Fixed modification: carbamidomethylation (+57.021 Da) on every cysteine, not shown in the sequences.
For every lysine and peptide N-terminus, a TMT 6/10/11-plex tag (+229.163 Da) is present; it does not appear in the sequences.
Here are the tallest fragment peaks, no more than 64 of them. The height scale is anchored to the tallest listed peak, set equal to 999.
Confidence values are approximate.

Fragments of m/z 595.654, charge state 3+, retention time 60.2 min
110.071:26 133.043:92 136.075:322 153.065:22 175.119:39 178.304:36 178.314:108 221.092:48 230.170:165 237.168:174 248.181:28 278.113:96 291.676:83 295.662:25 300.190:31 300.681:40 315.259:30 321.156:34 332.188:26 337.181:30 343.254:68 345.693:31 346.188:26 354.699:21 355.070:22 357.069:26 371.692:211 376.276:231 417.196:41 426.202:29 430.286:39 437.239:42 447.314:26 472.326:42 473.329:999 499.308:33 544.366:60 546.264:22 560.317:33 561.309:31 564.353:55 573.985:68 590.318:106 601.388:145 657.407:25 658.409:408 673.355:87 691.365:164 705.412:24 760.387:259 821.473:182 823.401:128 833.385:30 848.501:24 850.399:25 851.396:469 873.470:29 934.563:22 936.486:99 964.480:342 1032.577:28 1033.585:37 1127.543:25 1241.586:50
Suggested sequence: ISCTCLYGGAPK, 99%
Molecular formula: C72[13C]8H131N17[15N]2O22S2 | Theoretical neutral mass: 1783.9367 Da | Share of listed intensity explained: 72% | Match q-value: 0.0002 | Measured neutral mass: 1783.940 Da | Stretches of unproven order: none
Marked peaks: 473.329 y2, 851.396 b5, 658.409 y5, 964.480 b6, 136.075 imm(Y), 376.276 y1, 821.473 y6, 237.168 y2++, 230.170 whole tag, 691.365 b4, 601.388 y4, 823.401 a5, 590.318 b3, 936.486 a6, 278.113 int YGG, 133.043 imm(C(cam)), 673.355 b4-H2O, 343.254 b1, 544.366 y3, 1241.586 b9, 221.092 int YG, 430.286 b2, 833.385 b5-H2O, 315.259 a1, 1127.543 b7, 934.563 y7

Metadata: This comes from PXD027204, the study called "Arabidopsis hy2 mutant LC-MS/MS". The sample was taken from Arabidopsis thaliana. Sample details: strain: Col-4; material: seedlings; genotype: wild type; medium: half-strength Murashige and Skoog, 1% sucrose, agar; fraction: 5. The proteins had been digested by trypsin. Instrument = Orbitrap Fusion Lumos; fragmentation = HCD.